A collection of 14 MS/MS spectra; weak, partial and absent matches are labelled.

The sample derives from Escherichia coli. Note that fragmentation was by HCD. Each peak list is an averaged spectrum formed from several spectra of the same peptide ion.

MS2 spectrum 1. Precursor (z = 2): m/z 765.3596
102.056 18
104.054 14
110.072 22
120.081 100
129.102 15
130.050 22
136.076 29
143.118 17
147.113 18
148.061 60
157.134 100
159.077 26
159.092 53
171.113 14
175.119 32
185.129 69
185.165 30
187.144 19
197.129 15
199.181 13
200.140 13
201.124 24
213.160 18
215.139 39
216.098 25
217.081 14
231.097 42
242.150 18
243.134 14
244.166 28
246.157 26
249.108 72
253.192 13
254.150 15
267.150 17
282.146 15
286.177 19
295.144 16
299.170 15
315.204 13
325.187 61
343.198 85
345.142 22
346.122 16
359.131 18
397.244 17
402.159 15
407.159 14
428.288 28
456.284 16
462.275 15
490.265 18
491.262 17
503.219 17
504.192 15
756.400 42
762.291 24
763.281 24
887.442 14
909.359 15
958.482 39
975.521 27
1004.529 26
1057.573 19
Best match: AITGIFFGSDTGNTE
How sure: highly likely
Alternative assignments: none
Labelled peaks: [(148.061, "y1"), (249.108, "y2"), (185.129, "b2"), (286.177, "b3"), (343.198, "b4"), (456.284, "b5"), (130.050, "y1-H2O"), (231.097, "y2-H2O"), (345.142, "y3-H2O"), (346.122, "y3-NH3"), (402.159, "y4-H2O"), (504.192, "y5-NH3"), (762.291, "y8-H2O"), (763.281, "y8-NH3"), (909.359, "y9-H2O"), (325.187, "b4-H2O"), (157.134, "a2"), (315.204, "a4"), (428.288, "a5"), (143.118, "internal GI-CO"), (159.077, "internal TG"), (171.113, "internal GI"), (187.144, "internal IT-CO"), (197.129, "internal IT-H2O"), (215.139, "internal IT"), (216.098, "internal NT"), (217.081, "internal DT"), (267.150, "internal FF-CO"), (295.144, "internal FF"), (407.159, "internal FGSD"), (102.056, "E immonium"), (120.081, "F immonium")]

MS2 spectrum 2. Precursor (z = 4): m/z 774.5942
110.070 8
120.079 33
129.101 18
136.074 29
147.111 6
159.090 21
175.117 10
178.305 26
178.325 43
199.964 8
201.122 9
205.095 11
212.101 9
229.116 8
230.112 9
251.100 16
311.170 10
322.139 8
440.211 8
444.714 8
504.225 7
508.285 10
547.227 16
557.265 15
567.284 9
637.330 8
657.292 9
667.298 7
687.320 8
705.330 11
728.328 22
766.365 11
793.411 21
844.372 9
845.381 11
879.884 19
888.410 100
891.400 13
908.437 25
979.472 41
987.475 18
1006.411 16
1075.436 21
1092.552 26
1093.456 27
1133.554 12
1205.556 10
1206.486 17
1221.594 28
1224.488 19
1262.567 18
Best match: AFEHTAAYDSMIAN[+0.9840]YFGSMVPAYHGESK
How sure: almost certain
Alternative assignments: none
Labelled peaks: [(147.111, "y1"), (557.265, "y5"), (888.410, "y8"), (444.714, "y8++"), (987.475, "y9"), (1205.556, "y11"), (1262.567, "y12"), (705.330, "y13++"), (844.372, "y15++"), (879.884, "y16++"), (657.292, "b6"), (728.328, "b7"), (891.400, "b8"), (1006.411, "b9"), (1093.456, "b10"), (547.227, "b10++"), (1224.488, "b11"), (129.101, "y1-H2O"), (1075.436, "b10-H2O"), (1206.486, "b11-H2O"), (205.095, "internal FG"), (110.070, "H immonium"), (120.079, "F immonium"), (136.074, "Y immonium")]

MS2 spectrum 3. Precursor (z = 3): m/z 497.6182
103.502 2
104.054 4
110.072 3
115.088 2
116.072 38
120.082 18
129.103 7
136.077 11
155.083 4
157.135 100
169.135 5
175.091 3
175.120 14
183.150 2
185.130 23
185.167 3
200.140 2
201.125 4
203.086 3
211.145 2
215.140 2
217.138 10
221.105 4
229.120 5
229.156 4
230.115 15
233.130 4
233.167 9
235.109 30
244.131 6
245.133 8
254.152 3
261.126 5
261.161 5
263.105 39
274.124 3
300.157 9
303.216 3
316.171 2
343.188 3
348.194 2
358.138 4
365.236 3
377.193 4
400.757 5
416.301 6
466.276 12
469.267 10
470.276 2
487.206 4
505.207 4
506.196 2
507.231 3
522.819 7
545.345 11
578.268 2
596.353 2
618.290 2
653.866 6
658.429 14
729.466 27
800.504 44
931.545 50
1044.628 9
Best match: AIDFIMAALELKR
How sure: almost certain
Alternative assignments: none
Labelled peaks: [(175.120, "y1"), (303.216, "y2"), (416.301, "y3"), (545.345, "y4"), (658.429, "y5"), (729.466, "y6"), (365.236, "y6++"), (800.504, "y7"), (400.757, "y7++"), (931.545, "y8"), (466.276, "y8++"), (1044.628, "y9"), (522.819, "y9++"), (596.353, "y10++"), (653.866, "y11++"), (185.130, "b2"), (300.157, "b3"), (200.140, "y3-NH3++"), (157.135, "a2"), (175.091, "internal MA-CO"), (201.125, "internal ID-CO"), (203.086, "internal MA"), (217.138, "internal IM-CO"), (229.120, "internal ID"), (233.167, "internal FI-CO"), (235.109, "internal DF-CO"), (245.133, "internal IM"), (261.161, "internal FI"), (263.105, "internal DF"), (274.124, "internal MAA"), (316.171, "internal IMA"), (507.231, "internal DFIM"), (104.054, "M immonium"), (120.082, "F immonium")]

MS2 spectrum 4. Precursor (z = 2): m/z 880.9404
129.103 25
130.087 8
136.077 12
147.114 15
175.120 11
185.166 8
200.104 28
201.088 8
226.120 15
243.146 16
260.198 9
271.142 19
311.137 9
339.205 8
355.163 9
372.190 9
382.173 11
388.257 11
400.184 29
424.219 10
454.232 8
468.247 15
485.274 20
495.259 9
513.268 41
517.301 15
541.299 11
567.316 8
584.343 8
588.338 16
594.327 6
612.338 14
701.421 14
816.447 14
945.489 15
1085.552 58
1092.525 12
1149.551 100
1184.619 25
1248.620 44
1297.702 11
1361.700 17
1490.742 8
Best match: AAGAELVGM[+15.9949]EDLAEQIK
How sure: almost certain
Alternative assignments: none
Labelled peaks: [(147.114, "y1"), (260.198, "y2"), (388.257, "y3"), (517.301, "y4"), (588.338, "y5"), (701.421, "y6"), (816.447, "y7"), (945.489, "y8"), (1092.525, "y9"), (1149.551, "y10"), (1248.620, "y11"), (1361.700, "y12"), (1490.742, "y13"), (200.104, "b3"), (271.142, "b4"), (400.184, "b5"), (513.268, "b6"), (612.338, "b7"), (129.103, "y1-H2O"), (130.087, "y1-NH3"), (1085.552, "y10-CH4SO"), (1184.619, "y11-CH4SO"), (1297.702, "y12-CH4SO"), (382.173, "b5-H2O"), (495.259, "b6-H2O"), (594.327, "b7-H2O"), (243.146, "a4"), (372.190, "a5"), (485.274, "a6"), (584.343, "a7"), (201.088, "internal AE")]

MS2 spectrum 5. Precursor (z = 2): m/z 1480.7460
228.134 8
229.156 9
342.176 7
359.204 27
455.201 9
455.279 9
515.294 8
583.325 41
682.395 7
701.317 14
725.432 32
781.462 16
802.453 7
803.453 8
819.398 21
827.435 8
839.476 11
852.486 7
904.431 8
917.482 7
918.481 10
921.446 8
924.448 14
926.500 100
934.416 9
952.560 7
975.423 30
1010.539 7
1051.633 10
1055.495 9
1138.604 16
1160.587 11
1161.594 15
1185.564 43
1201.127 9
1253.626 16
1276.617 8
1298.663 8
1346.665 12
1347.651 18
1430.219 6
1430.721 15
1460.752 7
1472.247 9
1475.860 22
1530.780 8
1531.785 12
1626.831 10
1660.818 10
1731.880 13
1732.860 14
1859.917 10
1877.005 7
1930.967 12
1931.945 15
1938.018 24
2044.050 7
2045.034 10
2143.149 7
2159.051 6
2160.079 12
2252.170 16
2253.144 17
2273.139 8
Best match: AFLNDKLDLAQ[+0.9840]AEAIADLIDASSEQAAR
How sure: more likely than not
Alternative assignments: AFLN[+0.9840]DKLDLAQAEAIADLIDASSEQAAR - less likely; AFLNDKLDLAQAEAIADLIDASSEQ[+0.9840]AAR - less likely
The doubt is over which residue is modified.
Labelled peaks for the first candidate: [(819.398, "y8"), (934.416, "y9"), (1160.587, "y11"), (1346.665, "y13"), (1530.780, "y15"), (1859.917, "y18"), (1930.967, "y19"), (2044.050, "y20"), (2159.051, "y21"), (802.453, "b7"), (917.482, "b8"), (1430.721, "b13"), (921.446, "y18-H2O++"), (1472.247, "precursor-NH3++"), (1161.594, "y11 M+1"), (1347.651, "y13 M+1"), (1531.785, "y15 M+1"), (1931.945, "y19 M+1"), (2045.034, "y20 M+1"), (2160.079, "y21 M+1")]

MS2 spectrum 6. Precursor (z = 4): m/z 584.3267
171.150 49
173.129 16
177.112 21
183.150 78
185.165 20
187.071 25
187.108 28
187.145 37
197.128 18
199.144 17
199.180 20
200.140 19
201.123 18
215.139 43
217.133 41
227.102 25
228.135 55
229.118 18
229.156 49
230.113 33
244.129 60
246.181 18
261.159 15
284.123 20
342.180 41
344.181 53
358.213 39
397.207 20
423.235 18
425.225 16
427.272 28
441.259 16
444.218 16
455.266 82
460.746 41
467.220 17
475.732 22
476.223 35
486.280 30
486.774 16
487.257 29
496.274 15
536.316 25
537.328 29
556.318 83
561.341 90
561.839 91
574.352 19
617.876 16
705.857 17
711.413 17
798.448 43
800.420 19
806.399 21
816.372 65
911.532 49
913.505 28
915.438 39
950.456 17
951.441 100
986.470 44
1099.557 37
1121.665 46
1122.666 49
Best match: ADN[+0.9840]MRLDVALLPLLSHQLSVK
How sure: highly likely
Alternative assignments: none
Labelled peaks: [(246.181, "y2"), (574.352, "y5"), (711.413, "y6"), (798.448, "y7"), (911.532, "y8"), (1121.665, "y10"), (561.341, "y10++"), (617.876, "y11++"), (187.071, "b2"), (229.156, "y2-NH3"), (215.139, "y4-NH3++"), (561.839, "y10++ M+1"), (1122.666, "y10 M+1")]

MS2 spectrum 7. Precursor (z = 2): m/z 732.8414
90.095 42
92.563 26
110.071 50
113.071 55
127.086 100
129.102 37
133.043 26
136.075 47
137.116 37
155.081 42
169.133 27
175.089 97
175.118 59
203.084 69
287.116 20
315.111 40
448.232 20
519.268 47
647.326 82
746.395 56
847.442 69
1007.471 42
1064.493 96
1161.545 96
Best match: AMTPGC[+57.0215]TVQACGLR
How sure: almost certain
Alternative assignments: none
Labelled peaks: [(175.118, "y1"), (448.232, "y4"), (519.268, "y5"), (647.326, "y6"), (746.395, "y7"), (847.442, "y8"), (1007.471, "y9"), (1064.493, "y10"), (1161.545, "y11"), (203.084, "b2"), (175.089, "a2"), (127.086, "internal PG-CO"), (155.081, "internal PG"), (315.111, "internal PGC[+57.0215]"), (133.043, "C(cam) immonium")]

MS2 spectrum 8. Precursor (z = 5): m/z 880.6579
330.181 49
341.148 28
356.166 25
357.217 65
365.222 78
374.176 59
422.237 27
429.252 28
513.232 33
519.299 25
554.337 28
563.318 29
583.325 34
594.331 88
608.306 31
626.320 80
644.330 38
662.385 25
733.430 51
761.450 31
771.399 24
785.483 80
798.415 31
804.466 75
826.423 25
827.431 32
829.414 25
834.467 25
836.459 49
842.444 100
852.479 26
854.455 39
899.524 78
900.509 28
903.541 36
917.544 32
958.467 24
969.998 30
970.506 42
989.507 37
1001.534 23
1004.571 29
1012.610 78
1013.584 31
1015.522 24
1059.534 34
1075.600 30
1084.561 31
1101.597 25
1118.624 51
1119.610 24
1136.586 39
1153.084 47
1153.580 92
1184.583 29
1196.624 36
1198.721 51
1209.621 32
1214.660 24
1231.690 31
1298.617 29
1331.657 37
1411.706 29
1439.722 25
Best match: AATEGTIPLIPGISTVSELMLGMDYGLKEFKFFPAEANGGVK
How sure: highly likely
Alternative assignments: none
Labelled peaks: [(842.444, "y9"), (989.507, "y10"), (1136.586, "y11"), (422.237, "y12+++"), (1001.534, "y18++"), (1153.084, "y21++"), (1209.621, "y22++"), (1331.657, "y24++"), (1439.722, "y26++"), (644.330, "b7"), (854.455, "b9"), (826.423, "y15-NH3++"), (513.232, "b6-H2O"), (626.320, "b7-H2O"), (836.459, "b9-H2O"), (356.166, "internal ELM-H2O"), (374.176, "internal ELM"), (1153.580, "y21++ M+1")]

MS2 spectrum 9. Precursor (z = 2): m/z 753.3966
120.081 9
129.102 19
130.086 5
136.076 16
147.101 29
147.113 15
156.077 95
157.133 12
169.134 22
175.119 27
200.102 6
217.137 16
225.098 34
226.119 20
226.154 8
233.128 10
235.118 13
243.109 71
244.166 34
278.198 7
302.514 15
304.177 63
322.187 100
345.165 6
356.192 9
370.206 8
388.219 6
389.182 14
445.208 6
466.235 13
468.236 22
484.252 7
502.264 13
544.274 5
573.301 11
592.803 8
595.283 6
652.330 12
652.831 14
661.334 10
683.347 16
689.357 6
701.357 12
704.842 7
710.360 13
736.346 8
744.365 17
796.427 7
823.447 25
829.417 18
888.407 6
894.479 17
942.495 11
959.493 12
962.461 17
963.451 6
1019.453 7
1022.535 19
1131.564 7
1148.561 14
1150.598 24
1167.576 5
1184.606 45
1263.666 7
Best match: AIHPQYLAQQISH
How sure: almost certain
Alternative assignments: none
Labelled peaks: [(156.077, "y1"), (243.109, "y2"), (356.192, "y3"), (484.252, "y4"), (683.347, "y6"), (796.427, "y7"), (959.493, "y8"), (544.274, "y9++"), (1184.606, "y10"), (592.803, "y10++"), (661.334, "y11++"), (322.187, "b3"), (710.360, "b6"), (823.447, "b7"), (894.479, "b8"), (1022.535, "b9"), (1150.598, "b10"), (1263.666, "b11"), (225.098, "y2-H2O"), (466.235, "y4-H2O"), (595.283, "y5-NH3"), (1167.576, "y10-NH3"), (652.330, "y11-H2O++"), (652.831, "y11-NH3++"), (304.177, "b3-H2O"), (157.133, "a2"), (200.102, "internal AQ"), (226.119, "internal PQ"), (235.118, "internal HP"), (370.206, "internal QQI"), (389.182, "internal PQY"), (502.264, "internal PQYL"), (573.301, "internal PQYLA"), (701.357, "internal PQYLAQ"), (136.076, "Y immonium")]

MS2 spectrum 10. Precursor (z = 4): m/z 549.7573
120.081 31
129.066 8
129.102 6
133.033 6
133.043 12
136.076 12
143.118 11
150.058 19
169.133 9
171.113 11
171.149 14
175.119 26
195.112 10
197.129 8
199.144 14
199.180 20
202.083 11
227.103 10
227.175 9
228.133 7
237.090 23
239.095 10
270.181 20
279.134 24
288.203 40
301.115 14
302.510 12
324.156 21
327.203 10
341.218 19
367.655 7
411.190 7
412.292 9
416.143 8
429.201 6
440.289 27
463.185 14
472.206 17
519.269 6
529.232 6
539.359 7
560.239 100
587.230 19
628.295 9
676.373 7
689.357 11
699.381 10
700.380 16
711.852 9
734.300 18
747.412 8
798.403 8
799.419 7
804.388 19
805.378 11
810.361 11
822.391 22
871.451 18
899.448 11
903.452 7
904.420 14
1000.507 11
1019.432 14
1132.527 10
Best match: AGSC[+57.0215]GPGNLHLIN[+0.9840]GLFDC[+57.0215]HR
How sure: highly likely
Alternative assignments: none
Labelled peaks: [(175.119, "y1"), (472.206, "y3"), (734.300, "y5"), (367.655, "y5++"), (904.420, "y7"), (1019.432, "y8"), (1132.527, "y9"), (129.066, "b2"), (587.230, "b7"), (805.378, "b16++"), (120.081, "F immonium"), (133.043, "C(cam) immonium")]

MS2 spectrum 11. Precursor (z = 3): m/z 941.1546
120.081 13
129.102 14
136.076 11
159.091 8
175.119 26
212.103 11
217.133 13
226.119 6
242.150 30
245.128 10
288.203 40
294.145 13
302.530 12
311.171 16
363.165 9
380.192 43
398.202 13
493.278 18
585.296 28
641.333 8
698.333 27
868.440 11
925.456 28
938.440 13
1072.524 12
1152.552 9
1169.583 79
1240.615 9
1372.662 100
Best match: AGIVNWNKPLTGAASTAPFGGIGASGNHR
How sure: highly likely
Alternative assignments: none
Labelled peaks: [(175.119, "y1"), (698.333, "y7"), (868.440, "y9"), (925.456, "y10"), (1072.524, "y11"), (1169.583, "y12"), (585.296, "y12++"), (1240.615, "y13"), (242.150, "b3"), (641.333, "b6"), (1152.552, "y12-NH3"), (217.133, "internal PF-CO"), (245.128, "internal PF"), (120.081, "F immonium"), (159.091, "W immonium")]

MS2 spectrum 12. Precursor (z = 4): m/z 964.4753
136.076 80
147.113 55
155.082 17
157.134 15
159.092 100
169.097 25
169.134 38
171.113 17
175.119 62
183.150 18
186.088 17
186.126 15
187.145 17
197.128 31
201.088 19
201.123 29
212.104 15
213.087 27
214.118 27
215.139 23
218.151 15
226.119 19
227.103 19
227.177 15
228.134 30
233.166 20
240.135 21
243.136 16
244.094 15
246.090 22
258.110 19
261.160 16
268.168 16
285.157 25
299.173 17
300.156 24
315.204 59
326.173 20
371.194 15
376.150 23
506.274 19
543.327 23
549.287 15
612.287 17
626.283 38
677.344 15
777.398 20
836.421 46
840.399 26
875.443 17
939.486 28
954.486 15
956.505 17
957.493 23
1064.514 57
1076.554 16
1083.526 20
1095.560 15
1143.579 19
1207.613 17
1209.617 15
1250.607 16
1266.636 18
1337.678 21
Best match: ADLALAHQHWPELAPWAEQLQAQWPMPLPGC[+57.0215]HR
How sure: highly likely
Alternative assignments: none
Labelled peaks: [(175.119, "y1"), (626.283, "y5"), (836.421, "y7"), (1064.514, "y9"), (1250.607, "y10"), (300.156, "b3"), (371.194, "b4"), (957.493, "b9"), (1143.579, "b10"), (777.398, "b14++"), (954.486, "b17++"), (939.486, "b9-H2O"), (268.168, "internal LPG"), (612.287, "internal PWAEQ"), (159.092, "W immonium")]

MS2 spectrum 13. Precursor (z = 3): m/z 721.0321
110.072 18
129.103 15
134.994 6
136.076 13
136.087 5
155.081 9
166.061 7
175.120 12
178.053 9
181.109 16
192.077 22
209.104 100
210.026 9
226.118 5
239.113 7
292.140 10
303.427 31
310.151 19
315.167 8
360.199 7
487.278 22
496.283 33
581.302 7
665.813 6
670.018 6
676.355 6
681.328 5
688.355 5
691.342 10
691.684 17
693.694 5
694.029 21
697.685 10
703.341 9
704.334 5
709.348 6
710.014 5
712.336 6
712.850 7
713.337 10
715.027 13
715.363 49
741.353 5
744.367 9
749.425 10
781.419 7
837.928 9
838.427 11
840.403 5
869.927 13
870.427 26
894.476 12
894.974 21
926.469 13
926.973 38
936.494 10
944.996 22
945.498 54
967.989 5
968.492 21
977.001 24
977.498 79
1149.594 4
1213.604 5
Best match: AHTIGTRPDNGM[+15.9949]LSLGVSYR
How sure: highly likely
Alternative assignments: none
Labelled peaks: [(175.120, "y1"), (781.419, "y7"), (712.850, "y13++"), (869.927, "y16++"), (926.469, "y17++"), (977.001, "y18++"), (209.104, "b2"), (310.151, "b3"), (581.302, "b6"), (704.334, "y13-NH3++"), (837.928, "y16-CH4SO++"), (894.476, "y17-CH4SO++"), (944.996, "y18-CH4SO++"), (967.989, "y18-H2O++"), (968.492, "y18-NH3++"), (292.140, "b3-H2O"), (360.199, "b7-H2O++"), (181.109, "a2"), (715.027, "precursor-H2O+++"), (715.363, "precursor-NH3+++"), (110.072, "H immonium"), (136.076, "Y immonium"), (838.427, "y16-CH4SO++ M+1"), (870.427, "y16++ M+1"), (894.974, "y17-CH4SO++ M+1")]

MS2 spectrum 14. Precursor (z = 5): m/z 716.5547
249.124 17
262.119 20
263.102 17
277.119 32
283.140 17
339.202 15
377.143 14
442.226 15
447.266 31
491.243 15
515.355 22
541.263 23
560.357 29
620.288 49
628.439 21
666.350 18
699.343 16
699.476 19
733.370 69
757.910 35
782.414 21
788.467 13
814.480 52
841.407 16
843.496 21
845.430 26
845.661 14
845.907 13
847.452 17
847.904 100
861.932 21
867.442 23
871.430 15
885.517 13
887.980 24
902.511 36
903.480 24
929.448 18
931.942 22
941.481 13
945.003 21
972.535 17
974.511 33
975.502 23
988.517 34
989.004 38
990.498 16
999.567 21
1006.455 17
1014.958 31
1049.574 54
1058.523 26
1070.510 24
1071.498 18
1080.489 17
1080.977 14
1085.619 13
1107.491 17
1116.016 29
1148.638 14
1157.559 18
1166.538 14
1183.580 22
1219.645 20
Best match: SLEANNGHDGTWIAHPGLADTAMAVFNDILGSRK
How sure: less likely
Alternative assignments: ALEANNGHDGTWIAHPGLADTAM[+15.9949]AVFNDILGSRK - less likely
Labelled peaks for the first candidate: [(447.266, "y4"), (560.357, "y5"), (788.467, "y7"), (902.511, "y8"), (1049.574, "y9"), (1148.638, "y10"), (1219.645, "y11"), (988.517, "y19++"), (1070.510, "b21-H2O++"), (989.004, "y19++ M+1")]